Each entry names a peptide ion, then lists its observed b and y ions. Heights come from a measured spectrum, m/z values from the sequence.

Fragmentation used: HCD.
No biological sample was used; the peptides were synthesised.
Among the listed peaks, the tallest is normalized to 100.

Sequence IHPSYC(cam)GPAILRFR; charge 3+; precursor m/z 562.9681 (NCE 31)
- 718.877 ... 100% [y12^2+]
- 251.150 ... 21% [b2]
- 670.351 ... 4% [y11^2+]
- 626.835 ... 2% [y10^2+]
- 175.119 ... 1% [y1]
- 545.303 ... 1% [y9^2+]

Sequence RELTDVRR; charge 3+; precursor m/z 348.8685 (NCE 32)
- 215.648 ... 100% [y3^2+]
- 615.310 ... 33% [b5]
- 175.119 ... 32% [y1]
- 286.151 ... 10% [b2]
- 399.235 ... 5% [b3]
- 500.283 ... 5% [b4]
- 444.749 ... 4% [y7^2+]
- 166.114 ... 3% [y2^2+]
- 380.227 ... 2% [y6^2+]
- 331.220 ... 1% [y2]
- 435.743 ... 1% [b7^2+]

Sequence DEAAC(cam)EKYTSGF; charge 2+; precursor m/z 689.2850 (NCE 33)
- 245.077 ... 100% [b2]
- 316.114 ... 54% [b3]
- 166.086 ... 48% [y1]
- 223.108 ... 32% [y2]
- 387.151 ... 12% [b4]
- 310.140 ... 9% [y3]
- 702.346 ... 9% [y6]
- 991.419 ... 9% [y8]
- 831.388 ... 6% [y7]
- 1062.456 ... 6% [y9]
- 967.383 ... 4% [b8]
- 1133.493 ... 4% [y10]
- 496.213 ... 3% [y8^2+]
- 547.182 ... 3% [b5]
- 411.187 ... 2% [y4]
- 574.251 ... 2% [y5]
- 676.224 ... 2% [b6]
- 1068.430 ... 2% [b9]
- 804.319 ... 1% [b7]

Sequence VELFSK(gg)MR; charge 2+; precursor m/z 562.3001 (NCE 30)
- 229.118 ... 100% [b2]
- 895.482 ... 99% [y6]
- 782.398 ... 98% [y5]
- 635.329 ... 72% [y4]
- 342.202 ... 23% [b3]
- 1024.524 ... 19% [y7]
- 548.297 ... 15% [y3]
- 448.245 ... 11% [y6^2+]
- 175.119 ... 10% [y1]
- 306.159 ... 8% [y2]
- 391.703 ... 4% [y5^2+]

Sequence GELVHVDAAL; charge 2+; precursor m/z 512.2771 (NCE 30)
- 132.102 ... 100% [y1]
- 892.452 ... 73% [b9]
- 821.415 ... 68% [b8]
- 203.139 ... 27% [y2]
- 635.351 ... 27% [b6]
- 750.378 ... 19% [b7]
- 187.071 ... 17% [b2]
- 536.283 ... 15% [b5]
- 300.155 ... 7% [b3]
- 837.483 ... 7% [y8]
- 411.211 ... 6% [b8^2+]
- 625.330 ... 5% [y6]
- 724.399 ... 4% [y7]
- 389.203 ... 2% [y4]
- 399.224 ... 2% [b4]
- 446.730 ... 1% [b9^2+]

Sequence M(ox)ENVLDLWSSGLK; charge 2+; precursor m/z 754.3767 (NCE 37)
- 277.085 ... 100% [b2]
- 491.282 ... 99% [y5]
- 391.128 ... 86% [b3]
- 404.250 ... 60% [y4]
- 677.362 ... 55% [y6]
- 1018.557 ... 54% [y9]
- 905.473 ... 47% [y8]
- 790.446 ... 39% [y7]
- 317.218 ... 32% [y3]
- 490.197 ... 32% [b4]
- 147.113 ... 26% [y1]
- 1117.625 ... 13% [y10]
- 260.197 ... 11% [y2]
- 1231.668 ... 11% [y11]
- 603.281 ... 2% [b5]
- 616.338 ... 2% [y11^2+]
- 718.308 ... 2% [b6]
- 831.392 ... 1% [b7]
- 1360.711 ... 1% [y12]

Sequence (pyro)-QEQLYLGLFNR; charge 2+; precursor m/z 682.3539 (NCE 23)
- 606.336 ... 100% [y5]
- 482.225 ... 83% [b4]
- 369.140 ... 80% [b3]
- 719.420 ... 78% [y6]
- 645.288 ... 64% [b5]
- 882.483 ... 50% [y7]
- 436.230 ... 33% [y3]
- 815.393 ... 14% [b7]
- 758.372 ... 13% [b6]
- 289.162 ... 12% [y2]
- 549.314 ... 11% [y4]
- 995.567 ... 8% [y8]
- 175.119 ... 3% [y1]
- 241.082 ... 3% [b2]
- 562.317 ... 3% [y9^2+]
- 928.477 ... 3% [b8]
- 441.745 ... 1% [y7^2+]

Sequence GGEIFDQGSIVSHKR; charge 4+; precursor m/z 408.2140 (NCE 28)
- 442.259 ... 100% [y8^2+]
- 244.093 ... 69% [b3]
- 527.305 ... 38% [y4]
- 313.690 ... 37% [y5^2+]
- 370.232 ... 29% [y6^2+]
- 413.748 ... 28% [y7^2+]
- 357.177 ... 25% [b4]
- 115.050 ... 23% [b2]
- 626.373 ... 23% [y5]
- 563.802 ... 19% [y10^2+]
- 175.119 ... 15% [y1]
- 506.288 ... 13% [y9^2+]
- 264.156 ... 11% [y4^2+]
- 440.273 ... 9% [y3]
- 504.245 ... 8% [b5]
- 303.214 ... 7% [y2]
- 425.226 ... 7% [y11^3+]
- 637.336 ... 7% [y11^2+]
- 220.640 ... 4% [y3^2+]
- 619.272 ... 4% [b6]
- 276.168 ... 3% [y7^3+]
- 337.861 ... 3% [y9^3+]
- 739.457 ... 3% [y6]
- 883.511 ... 3% [y8]
- 247.157 ... 2% [y6^3+]
- 826.489 ... 2% [y7]
- 295.175 ... 1% [y8^3+]